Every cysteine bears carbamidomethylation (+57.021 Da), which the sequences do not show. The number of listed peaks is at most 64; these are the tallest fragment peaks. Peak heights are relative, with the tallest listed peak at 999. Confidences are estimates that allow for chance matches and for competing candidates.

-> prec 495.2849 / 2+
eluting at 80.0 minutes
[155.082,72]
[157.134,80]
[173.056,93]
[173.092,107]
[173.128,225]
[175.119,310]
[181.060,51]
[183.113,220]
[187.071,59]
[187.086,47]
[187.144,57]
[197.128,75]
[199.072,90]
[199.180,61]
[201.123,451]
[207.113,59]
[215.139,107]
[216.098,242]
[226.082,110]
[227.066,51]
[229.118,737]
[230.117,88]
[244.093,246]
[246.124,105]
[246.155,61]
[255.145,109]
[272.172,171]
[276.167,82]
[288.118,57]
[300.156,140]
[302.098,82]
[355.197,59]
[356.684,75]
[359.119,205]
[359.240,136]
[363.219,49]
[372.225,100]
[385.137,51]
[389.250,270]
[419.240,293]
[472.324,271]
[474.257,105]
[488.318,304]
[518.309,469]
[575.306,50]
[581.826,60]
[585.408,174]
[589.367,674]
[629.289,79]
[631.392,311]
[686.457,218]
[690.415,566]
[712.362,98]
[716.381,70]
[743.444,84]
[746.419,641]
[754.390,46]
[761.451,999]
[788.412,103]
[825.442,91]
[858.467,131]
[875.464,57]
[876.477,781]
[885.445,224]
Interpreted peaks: 155.082 (int. AT-H2O), 173.092 (int. AT), 175.119 (y1+), 187.071 (int. DA), 187.144 (int. LT-CO), 197.128 (int. LT-H2O), 201.123 (a2+), 215.139 (int. LT), 229.118 (b2+), 276.167 (y2+), 288.118 (int. DAT), 300.156 (b3+), 372.225 (y3-NH3+), 389.250 (y3+), 488.318 (y4+), 589.367 (y5+), 690.415 (y6+), 743.444 (y7-H2O+), 761.451 (y7+), 858.467 (y8-H2O+), 876.477 (y8+)
Likeliest peptide: LDATTVLTR
How sure: 0.99
Modifications: none
Theoretical neutral mass: 988.5553 Da
Error: -0.1 ppm
Intensity explained: 50%
Protein: ATP synthase subunit beta (atpD, O67828)

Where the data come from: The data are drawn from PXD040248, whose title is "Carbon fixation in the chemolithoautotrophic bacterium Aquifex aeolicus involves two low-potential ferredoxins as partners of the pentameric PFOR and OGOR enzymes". Sample: Aquifex aeolicus. Experimental condition: strain: VF5; material: cells; medium: SME mineral medium with thiosulfate under H2/CO2; time: late exponential phase; extract: total protein extract (5% SDS), S-Trap digestion. The protease here was trypsin. Note that the data were acquired on Q Exactive with HCD fragmentation.